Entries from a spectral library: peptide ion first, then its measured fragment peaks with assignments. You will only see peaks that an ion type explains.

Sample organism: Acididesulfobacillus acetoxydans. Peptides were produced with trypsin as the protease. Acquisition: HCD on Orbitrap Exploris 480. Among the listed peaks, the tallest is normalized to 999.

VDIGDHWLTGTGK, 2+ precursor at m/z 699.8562
110.072 999 Imm-H
129.103 865 y1-H2O
130.087 152 y1-NH3
147.113 289 y1
171.114 143 int(IG)
186.124 204 y2-H2O
187.108 189 a2
204.135 379 y2
215.104 293 b2
362.205 235 y4
450.243 199 y8 2+
463.253 403 y5
536.266 297 y10 2+
576.340 283 y6
592.809 785 y11 2+
593.308 821 y11 2+ isotope
637.295 184 b6
650.325 313 y12 2+
650.825 422 y12 2+ isotope
690.855 138 p-H2O 2+
691.354 179 p-H2O 2+ isotope
762.419 359 y7
899.478 231 y8
936.464 148 b8
1071.527 387 y10
Reliability: 0.99